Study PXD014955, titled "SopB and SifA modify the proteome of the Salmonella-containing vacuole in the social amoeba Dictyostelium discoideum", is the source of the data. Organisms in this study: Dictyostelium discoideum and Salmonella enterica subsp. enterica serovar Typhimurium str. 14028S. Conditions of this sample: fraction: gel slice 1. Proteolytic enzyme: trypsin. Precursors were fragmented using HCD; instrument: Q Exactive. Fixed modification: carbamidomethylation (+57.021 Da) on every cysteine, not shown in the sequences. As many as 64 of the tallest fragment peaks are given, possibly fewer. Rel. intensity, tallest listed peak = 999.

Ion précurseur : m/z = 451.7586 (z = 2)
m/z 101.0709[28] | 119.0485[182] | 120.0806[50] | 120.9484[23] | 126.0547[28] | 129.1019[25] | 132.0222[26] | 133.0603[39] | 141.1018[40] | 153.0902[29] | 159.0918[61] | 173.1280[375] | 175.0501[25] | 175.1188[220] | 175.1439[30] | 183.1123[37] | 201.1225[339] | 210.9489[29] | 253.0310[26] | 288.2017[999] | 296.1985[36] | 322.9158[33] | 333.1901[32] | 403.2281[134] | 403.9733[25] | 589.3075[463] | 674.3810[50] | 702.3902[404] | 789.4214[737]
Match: ISIWDLR
Confidence: 99%
Calculated mass: 901.5022 Da
Error: +0.5 ppm
Bonds covered: 6 of 6
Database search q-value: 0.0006
Measured neutral mass: 901.503 Da
Residues whose order the peaks leave open: none
Peak assignments:
* 175.1188 = y1 +R
* 288.2017 = y2 +L
* 403.2281 = y3 +D
* 589.3075 = y4 +W
* 702.3902 = y5 +I
* 789.4214 = y6 +S
* 201.1225 = b2 +IS
* 183.1123 = b2-H2O
* 296.1985 = b3-H2O
* 173.1280 = a2
* 159.0918 = immonium W